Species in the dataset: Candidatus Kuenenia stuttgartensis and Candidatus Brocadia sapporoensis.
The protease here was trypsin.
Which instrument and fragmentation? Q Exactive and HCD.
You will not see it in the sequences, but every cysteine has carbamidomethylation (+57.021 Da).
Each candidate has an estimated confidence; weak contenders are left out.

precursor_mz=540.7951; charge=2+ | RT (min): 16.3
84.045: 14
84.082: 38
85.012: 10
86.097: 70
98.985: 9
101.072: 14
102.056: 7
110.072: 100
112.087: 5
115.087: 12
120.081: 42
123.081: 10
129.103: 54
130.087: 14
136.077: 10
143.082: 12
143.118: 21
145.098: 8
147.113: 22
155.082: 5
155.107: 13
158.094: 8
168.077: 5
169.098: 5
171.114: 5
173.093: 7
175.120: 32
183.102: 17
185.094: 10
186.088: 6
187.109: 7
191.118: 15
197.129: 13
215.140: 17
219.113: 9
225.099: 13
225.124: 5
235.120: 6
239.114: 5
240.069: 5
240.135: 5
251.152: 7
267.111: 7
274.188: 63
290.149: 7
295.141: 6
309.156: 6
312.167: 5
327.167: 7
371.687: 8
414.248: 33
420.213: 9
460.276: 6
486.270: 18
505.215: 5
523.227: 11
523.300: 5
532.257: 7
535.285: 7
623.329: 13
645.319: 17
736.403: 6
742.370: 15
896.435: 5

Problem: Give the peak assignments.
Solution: 175.120: y1; 274.188: y2; 486.270: y4; 623.329: y5; 312.167: y5++; 143.082: b2; 158.094: y1-NH3; 327.167: b4-H2O; 115.087: a2; 86.097: imm L/I; 110.072: imm H; 112.087: imm R-NH3

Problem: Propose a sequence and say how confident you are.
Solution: AATTLHPDVR
Confidence: 99%

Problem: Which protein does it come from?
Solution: CoA activase (kuste2937, Q1Q104, Kuenenia stuttgartiensis), residues 98 to 107; the same sequence is also encoded elsewhere (other genes: 2).

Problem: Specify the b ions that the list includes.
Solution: b2.

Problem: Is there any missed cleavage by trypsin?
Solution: None.

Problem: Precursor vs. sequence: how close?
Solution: Calc. m/z 540.7935, error +3.0 ppm.